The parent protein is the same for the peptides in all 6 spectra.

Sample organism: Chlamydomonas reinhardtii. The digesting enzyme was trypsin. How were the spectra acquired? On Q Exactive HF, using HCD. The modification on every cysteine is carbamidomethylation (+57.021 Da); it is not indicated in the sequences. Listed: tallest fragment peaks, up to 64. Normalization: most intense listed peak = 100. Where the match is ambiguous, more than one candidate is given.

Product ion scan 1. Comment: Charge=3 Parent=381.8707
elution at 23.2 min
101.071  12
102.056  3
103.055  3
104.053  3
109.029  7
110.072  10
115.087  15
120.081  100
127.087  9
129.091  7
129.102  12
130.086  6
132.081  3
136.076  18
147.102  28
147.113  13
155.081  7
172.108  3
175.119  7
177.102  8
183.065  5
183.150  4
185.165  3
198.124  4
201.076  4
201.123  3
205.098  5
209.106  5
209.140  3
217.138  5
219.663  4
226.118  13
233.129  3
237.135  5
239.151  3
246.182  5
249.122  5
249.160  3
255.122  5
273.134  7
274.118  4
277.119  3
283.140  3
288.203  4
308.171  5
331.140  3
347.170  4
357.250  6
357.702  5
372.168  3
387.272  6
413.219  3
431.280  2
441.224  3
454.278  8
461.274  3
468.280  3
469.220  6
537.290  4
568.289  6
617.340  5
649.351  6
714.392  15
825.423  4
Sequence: FGPQPYAHVK
Conf.: firm
Ion assignments:
101.071  12 (imm Q)
102.056  3 (?)
103.055  3 (?)
104.053  3 (?)
109.029  7 (?)
110.072  10 (imm H)
115.087  15 (?)
120.081  100 (imm F)
127.087  9 (GP-CO internal)
129.091  7 (?)
129.102  12 (y1-H2O)
130.086  6 (y1-NH3)
132.081  3 (?)
136.076  18 (imm Y)
147.102  28 (?)
147.113  13 (y1)
155.081  7 (GP internal)
172.108  3 (?)
175.119  7 (?)
177.102  8 (a2)
183.065  5 (?)
183.150  4 (?)
185.165  3 (?)
198.124  4 (PQ-CO internal)
201.076  4 (?)
201.123  3 (?)
205.098  5 (b2)
209.106  5 (AH internal)
209.140  3 (HV-CO internal)
217.138  5 (?)
219.663  4 (?)
226.118  13 (PQ internal)
233.129  3 (?)
237.135  5 (HV internal)
239.151  3 (?)
246.182  5 (y2)
249.122  5 (?)
249.160  3 (?)
255.122  5 (?)
273.134  7 (?)
274.118  4 (?)
277.119  3 (?)
283.140  3 (GPQ internal)
288.203  4 (?)
308.171  5 (AHV internal)
331.140  3 (?)
347.170  4 (?)
357.250  6 (?)
357.702  5 (y6++)
372.168  3 (YAH internal)
387.272  6 (?)
413.219  3 (y7-NH3++)
431.280  2 (?)
441.224  3 (?)
454.278  8 (y4)
461.274  3 (?)
468.280  3 (?)
469.220  6 (PYAH internal)
537.290  4 (?)
568.289  6 (PYAHV internal)
617.340  5 (y5)
649.351  6 (?)
714.392  15 (y6)
825.423  4 (y7-NH3)

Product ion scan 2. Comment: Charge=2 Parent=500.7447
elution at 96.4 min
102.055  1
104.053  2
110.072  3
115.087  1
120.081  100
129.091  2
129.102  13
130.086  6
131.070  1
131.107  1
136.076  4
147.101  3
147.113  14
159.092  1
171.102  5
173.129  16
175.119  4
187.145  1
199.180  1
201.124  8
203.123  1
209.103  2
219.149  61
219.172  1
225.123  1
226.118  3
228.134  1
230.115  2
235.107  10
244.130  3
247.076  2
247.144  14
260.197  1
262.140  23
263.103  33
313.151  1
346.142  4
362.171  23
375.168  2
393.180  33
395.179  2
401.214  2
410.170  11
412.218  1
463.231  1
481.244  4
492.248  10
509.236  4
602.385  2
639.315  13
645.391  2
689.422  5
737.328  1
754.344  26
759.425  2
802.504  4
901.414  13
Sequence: VFDFVMDK
Conf.: firm
Ion assignments:
102.055  1 (?)
104.053  2 (imm M)
110.072  3 (?)
115.087  1 (?)
120.081  100 (imm F)
129.091  2 (?)
129.102  13 (y1-H2O)
130.086  6 (y1-NH3)
131.070  1 (?)
131.107  1 (?)
136.076  4 (?)
147.101  3 (?)
147.113  14 (y1)
159.092  1 (?)
171.102  5 (?)
173.129  16 (?)
175.119  4 (?)
187.145  1 (?)
199.180  1 (?)
201.124  8 (?)
203.123  1 (?)
209.103  2 (?)
219.149  61 (a2)
219.172  1 (?)
225.123  1 (?)
226.118  3 (?)
228.134  1 (?)
230.115  2 (?)
235.107  10 (FD-CO internal)
244.130  3 (y2-H2O)
247.076  2 (MD internal)
247.144  14 (b2)
260.197  1 (?)
262.140  23 (y2)
263.103  33 (FD internal)
313.151  1 (?)
346.142  4 (VMD internal)
362.171  23 (b3)
375.168  2 (y3-H2O)
393.180  33 (y3)
395.179  2 (?)
401.214  2 (?)
410.170  11 (FDF internal)
412.218  1 (?)
463.231  1 (?)
481.244  4 (a4)
492.248  10 (y4)
509.236  4 (b4)
602.385  2 (?)
639.315  13 (y5)
645.391  2 (?)
689.422  5 (?)
737.328  1 (?)
754.344  26 (y6)
759.425  2 (?)
802.504  4 (?)
901.414  13 (y7)

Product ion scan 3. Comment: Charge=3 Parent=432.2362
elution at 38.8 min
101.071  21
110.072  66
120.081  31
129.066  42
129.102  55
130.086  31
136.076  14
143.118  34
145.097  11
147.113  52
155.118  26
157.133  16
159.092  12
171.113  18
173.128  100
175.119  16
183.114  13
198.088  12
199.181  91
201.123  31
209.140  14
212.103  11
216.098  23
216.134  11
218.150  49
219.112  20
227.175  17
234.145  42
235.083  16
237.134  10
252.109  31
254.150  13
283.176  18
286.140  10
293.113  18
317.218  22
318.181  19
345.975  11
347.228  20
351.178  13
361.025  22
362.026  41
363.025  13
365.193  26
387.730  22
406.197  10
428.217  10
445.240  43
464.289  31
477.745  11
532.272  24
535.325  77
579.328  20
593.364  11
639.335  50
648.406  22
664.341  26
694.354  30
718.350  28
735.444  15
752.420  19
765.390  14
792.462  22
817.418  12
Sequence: ILNHVWSPNSK
Conf.: firm
Ion assignments:
101.071  21 (?)
110.072  66 (imm H)
120.081  31 (?)
129.066  42 (?)
129.102  55 (y1-H2O)
130.086  31 (y1-NH3)
136.076  14 (?)
143.118  34 (?)
145.097  11 (?)
147.113  52 (y1)
155.118  26 (?)
157.133  16 (?)
159.092  12 (imm W)
171.113  18 (?)
173.128  100 (?)
175.119  16 (?)
183.114  13 (?)
198.088  12 (?)
199.181  91 (a2)
201.123  31 (?)
209.140  14 (?)
212.103  11 (?)
216.098  23 (?)
216.134  11 (y2-H2O)
218.150  49 (?)
219.112  20 (?)
227.175  17 (b2)
234.145  42 (y2)
235.083  16 (?)
237.134  10 (?)
252.109  31 (?)
254.150  13 (?)
283.176  18 (?)
286.140  10 (?)
293.113  18 (?)
317.218  22 (?)
318.181  19 (?)
345.975  11 (?)
347.228  20 (?)
351.178  13 (NHV internal)
361.025  22 (?)
362.026  41 (?)
363.025  13 (?)
365.193  26 (LNH internal)
387.730  22 (?)
406.197  10 (?)
428.217  10 (y4-NH3)
445.240  43 (y4)
464.289  31 (?)
477.745  11 (y8++)
532.272  24 (y5)
535.325  77 (?)
579.328  20 (?)
593.364  11 (?)
639.335  50 (?)
648.406  22 (?)
664.341  26 (?)
694.354  30 (?)
718.350  28 (y6)
735.444  15 (?)
752.420  19 (?)
765.390  14 (?)
792.462  22 (?)
817.418  12 (y7)
Likely co-fragmented peptide: AGSLAFVAK, charge 2, m/z 432.25; its peaks: b2 129.066, b3 216.098, y2 218.150, y3 317.218, y4 464.289, y5 535.325, y6 648.406, y7 735.444, y8 792.462

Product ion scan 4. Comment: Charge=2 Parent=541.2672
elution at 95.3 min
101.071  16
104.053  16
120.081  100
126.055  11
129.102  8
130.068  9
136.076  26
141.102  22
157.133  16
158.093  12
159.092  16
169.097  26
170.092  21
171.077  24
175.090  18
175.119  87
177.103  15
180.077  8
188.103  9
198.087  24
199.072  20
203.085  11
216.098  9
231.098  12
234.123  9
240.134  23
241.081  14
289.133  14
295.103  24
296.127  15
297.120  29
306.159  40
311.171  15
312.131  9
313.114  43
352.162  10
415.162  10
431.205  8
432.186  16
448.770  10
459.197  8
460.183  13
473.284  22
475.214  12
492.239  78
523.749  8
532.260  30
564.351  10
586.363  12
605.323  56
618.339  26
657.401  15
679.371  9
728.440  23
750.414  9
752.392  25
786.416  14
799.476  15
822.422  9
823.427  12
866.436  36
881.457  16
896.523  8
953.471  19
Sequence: QSNFLWMR
Conf.: firm
Ion assignments:
101.071  16 (a1)
104.053  16 (imm M)
120.081  100 (imm F)
126.055  11 (?)
129.102  8 (?)
130.068  9 (?)
136.076  26 (?)
141.102  22 (?)
157.133  16 (?)
158.093  12 (y1-NH3)
159.092  16 (imm W)
169.097  26 (?)
170.092  21 (?)
171.077  24 (?)
175.090  18 (?)
175.119  87 (y1)
177.103  15 (?)
180.077  8 (?)
188.103  9 (a2)
198.087  24 (b2-H2O)
199.072  20 (b2-NH3)
203.085  11 (?)
216.098  9 (b2)
231.098  12 (?)
234.123  9 (?)
240.134  23 (?)
241.081  14 (?)
289.133  14 (y2-NH3)
295.103  24 (?)
296.127  15 (?)
297.120  29 (?)
306.159  40 (y2)
311.171  15 (?)
312.131  9 (b3-H2O)
313.114  43 (b3-NH3)
352.162  10 (?)
415.162  10 (?)
431.205  8 (?)
432.186  16 (?)
448.770  10 (?)
459.197  8 (b4-H2O)
460.183  13 (b4-NH3)
473.284  22 (?)
475.214  12 (y3-NH3)
492.239  78 (y3)
523.749  8 (?)
532.260  30 (prec-H2O++)
564.351  10 (?)
586.363  12 (?)
605.323  56 (y4)
618.339  26 (?)
657.401  15 (?)
679.371  9 (?)
728.440  23 (?)
750.414  9 (?)
752.392  25 (y5)
786.416  14 (?)
799.476  15 (?)
822.422  9 (?)
823.427  12 (?)
866.436  36 (y6)
881.457  16 (?)
896.523  8 (?)
953.471  19 (y7)

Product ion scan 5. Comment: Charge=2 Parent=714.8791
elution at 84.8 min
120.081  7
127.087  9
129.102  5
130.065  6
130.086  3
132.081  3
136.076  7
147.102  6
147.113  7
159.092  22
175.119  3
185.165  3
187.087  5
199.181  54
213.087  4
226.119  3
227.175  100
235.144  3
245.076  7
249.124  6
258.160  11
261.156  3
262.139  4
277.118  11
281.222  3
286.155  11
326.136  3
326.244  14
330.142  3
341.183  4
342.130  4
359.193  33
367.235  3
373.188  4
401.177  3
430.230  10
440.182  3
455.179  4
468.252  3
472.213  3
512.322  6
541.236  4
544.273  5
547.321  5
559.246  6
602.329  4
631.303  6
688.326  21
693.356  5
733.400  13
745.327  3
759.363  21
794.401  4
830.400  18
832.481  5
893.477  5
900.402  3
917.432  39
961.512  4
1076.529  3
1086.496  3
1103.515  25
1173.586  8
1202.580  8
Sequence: LLVWSAAGSNAPDK
Conf.: firm
Ion assignments:
120.081  7 (?)
127.087  9 (?)
129.102  5 (y1-H2O)
130.065  6 (?)
130.086  3 (y1-NH3)
132.081  3 (?)
136.076  7 (?)
147.102  6 (?)
147.113  7 (y1)
159.092  22 (imm W)
175.119  3 (?)
185.165  3 (?)
187.087  5 (?)
199.181  54 (a2)
213.087  4 (PD internal)
226.119  3 (?)
227.175  100 (b2)
235.144  3 (?)
245.076  7 (?)
249.124  6 (?)
258.160  11 (VW-CO internal)
261.156  3 (?)
262.139  4 (y2)
277.118  11 (?)
281.222  3 (?)
286.155  11 (VW internal)
326.136  3 (?)
326.244  14 (b3)
330.142  3 (AGSN internal)
341.183  4 (y3-H2O)
342.130  4 (?)
359.193  33 (y3)
367.235  3 (?)
373.188  4 (VWS internal)
401.177  3 (?)
430.230  10 (y4)
440.182  3 (?)
455.179  4 (?)
468.252  3 (?)
472.213  3 (?)
512.322  6 (b4)
541.236  4 (?)
544.273  5 (y5)
547.321  5 (?)
559.246  6 (?)
602.329  4 (?)
631.303  6 (y6)
688.326  21 (y7)
693.356  5 (?)
733.400  13 (?)
745.327  3 (?)
759.363  21 (y8)
794.401  4 (?)
830.400  18 (y9)
832.481  5 (?)
893.477  5 (?)
900.402  3 (y10-NH3)
917.432  39 (y10)
961.512  4 (?)
1076.529  3 (?)
1086.496  3 (?)
1103.515  25 (y11)
1173.586  8 (?)
1202.580  8 (y12)

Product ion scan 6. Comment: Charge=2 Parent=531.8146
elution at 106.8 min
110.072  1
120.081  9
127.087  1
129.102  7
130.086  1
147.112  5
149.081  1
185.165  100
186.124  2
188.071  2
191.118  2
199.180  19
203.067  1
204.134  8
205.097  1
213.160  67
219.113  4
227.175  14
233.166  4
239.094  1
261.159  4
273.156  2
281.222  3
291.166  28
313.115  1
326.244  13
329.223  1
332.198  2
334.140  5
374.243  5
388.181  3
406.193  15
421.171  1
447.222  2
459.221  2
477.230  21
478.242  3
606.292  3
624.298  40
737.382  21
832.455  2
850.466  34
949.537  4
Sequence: IVLLFADSGK
Conf.: firm
Ion assignments:
110.072  1 (?)
120.081  9 (imm F)
127.087  1 (?)
129.102  7 (y1-H2O)
130.086  1 (y1-NH3)
147.112  5 (y1)
149.081  1 (?)
185.165  100 (a2)
186.124  2 (y2-H2O)
188.071  2 (?)
191.118  2 (FA-CO internal)
199.180  19 (LL-CO internal)
203.067  1 (DS internal)
204.134  8 (y2)
205.097  1 (?)
213.160  67 (b2)
219.113  4 (FA internal)
227.175  14 (LL internal)
233.166  4 (LF-CO internal)
239.094  1 (?)
261.159  4 (LF internal)
273.156  2 (y3-H2O)
281.222  3 (?)
291.166  28 (y3)
313.115  1 (?)
326.244  13 (b3)
329.223  1 (?)
332.198  2 (LFA internal)
334.140  5 (FAD internal)
374.243  5 (LLF internal)
388.181  3 (y4-H2O)
406.193  15 (y4)
421.171  1 (FADS internal)
447.222  2 (LFAD internal)
459.221  2 (y5-H2O)
477.230  21 (y5)
478.242  3 (?)
606.292  3 (y6-H2O)
624.298  40 (y6)
737.382  21 (y7)
832.455  2 (y8-H2O)
850.466  34 (y8)
949.537  4 (y9)

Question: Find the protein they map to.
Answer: Ion transport domain-containing protein (CHLRE_10g434600v5, A0A2K3DA34).